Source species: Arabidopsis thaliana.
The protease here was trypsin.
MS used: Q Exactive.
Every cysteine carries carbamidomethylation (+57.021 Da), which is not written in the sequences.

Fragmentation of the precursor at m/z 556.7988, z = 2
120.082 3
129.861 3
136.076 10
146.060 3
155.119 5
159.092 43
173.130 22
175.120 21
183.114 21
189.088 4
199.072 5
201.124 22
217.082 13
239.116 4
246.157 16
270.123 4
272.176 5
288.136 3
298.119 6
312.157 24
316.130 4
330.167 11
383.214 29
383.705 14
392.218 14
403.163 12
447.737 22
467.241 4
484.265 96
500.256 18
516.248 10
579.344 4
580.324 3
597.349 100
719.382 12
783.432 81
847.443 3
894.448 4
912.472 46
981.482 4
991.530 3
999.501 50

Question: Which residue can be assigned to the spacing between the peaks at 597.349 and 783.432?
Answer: A residue mass of 186.079, that of tryptophan (W), matches the observed gap of 186.083.

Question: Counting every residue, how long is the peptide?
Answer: 9 amino acid residues.

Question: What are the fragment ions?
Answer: {"y1 +R": 175.120, "y2 +A": 246.157, "y3 +H": 383.214, "y4 +T": 484.265, "y5 +L": 597.349, "y6 +W": 783.432, "y6(2+)": 392.218, "y7 +E": 912.472, "y8 +S": 999.501, "y8(2+)": 500.256, "b2 +LS": 201.124, "b3 +E": 330.167, "b4 +W": 516.248, "y4-17": 467.241, "y5-18": 579.344, "y5-17": 580.324, "y6-17(2+)": 383.705, "y7-18(2+)": 447.737, "b2-18": 183.114, "b3-18": 312.157, "a2": 173.130, "internal SE-28": 189.088, "internal SE-18": 199.072, "internal SE": 217.082, "internal TH": 239.116, "internal EW-28": 288.136, "internal EW-18": 298.119, "internal EW": 316.130, "internal SEW": 403.163, "imm. W": 159.092}

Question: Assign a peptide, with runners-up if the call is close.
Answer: LSEWLTHAR
P(correct): 99%

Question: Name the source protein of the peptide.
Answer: Isocitrate lyase (ICL, P28297), residues 339 to 347 (not unique: other genes encoding it, 1).

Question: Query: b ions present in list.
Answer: b2, b3 and b4.

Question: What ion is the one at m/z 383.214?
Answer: The signal at m/z 383.214 corresponds to y3, namely the last 3 residues (HAR), charge 1+.